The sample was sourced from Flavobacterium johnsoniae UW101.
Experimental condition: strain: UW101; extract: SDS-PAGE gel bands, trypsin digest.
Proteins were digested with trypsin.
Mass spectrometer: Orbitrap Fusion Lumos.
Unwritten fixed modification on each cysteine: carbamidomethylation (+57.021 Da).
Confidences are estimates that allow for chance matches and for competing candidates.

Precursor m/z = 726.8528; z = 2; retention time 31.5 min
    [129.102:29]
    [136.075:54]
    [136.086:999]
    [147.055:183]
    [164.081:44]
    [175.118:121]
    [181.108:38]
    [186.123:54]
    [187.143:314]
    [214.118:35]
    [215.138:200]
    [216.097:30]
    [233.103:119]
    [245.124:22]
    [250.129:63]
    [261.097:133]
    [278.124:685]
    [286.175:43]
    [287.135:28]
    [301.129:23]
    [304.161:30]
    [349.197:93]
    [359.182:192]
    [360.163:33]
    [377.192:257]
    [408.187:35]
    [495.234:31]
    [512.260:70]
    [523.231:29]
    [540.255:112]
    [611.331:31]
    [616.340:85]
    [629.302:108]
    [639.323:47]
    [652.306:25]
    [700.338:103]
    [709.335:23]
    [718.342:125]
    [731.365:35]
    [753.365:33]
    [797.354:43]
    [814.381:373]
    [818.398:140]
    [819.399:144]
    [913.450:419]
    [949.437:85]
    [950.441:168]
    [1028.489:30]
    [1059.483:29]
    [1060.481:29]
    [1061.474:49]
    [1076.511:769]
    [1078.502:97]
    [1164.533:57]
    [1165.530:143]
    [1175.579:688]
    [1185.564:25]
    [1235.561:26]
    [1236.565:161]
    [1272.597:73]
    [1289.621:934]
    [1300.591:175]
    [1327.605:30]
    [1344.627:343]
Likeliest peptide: (+26)-HNVYVNAGFYSR
Estimated confidence: leaning, 70%
Precursor neutral mass: 1451.691 Da
Annotation: 175.118 = y_1+, 629.302 = y_5+, 700.338 = y_6+, 814.381 = y_7+, 913.450 = y_8+, 1076.511 = y_9+, 1175.579 = y_10+, 1289.621 = y_11+, 164.081 = b_1+, 278.124 = b_2+, 377.192 = b_3+, 540.255 = b_4+, 639.323 = b_5+, 753.365 = b_6+, 1028.489 = b_9+, 245.124 = y_2-NH3+, 408.187 = y_3-NH3+, 797.354 = y_7-NH3+, 1059.483 = y_9-NH3+, 1272.597 = y_11-NH3+, 261.097 = b_2-NH3+, 359.182 = b_3-H2O+, 360.163 = b_3-NH3+, 523.231 = b_4-NH3+, 136.086 = a_1+, 250.129 = a_2+, 349.197 = a_3+, 512.260 = a_4+, 611.331 = a_5+, 718.342 = p-NH3++, 186.123 = internal NV-CO, 214.118 = internal NV, 136.075 = imm(Y), 1060.481 = y_9-NH3+ isotope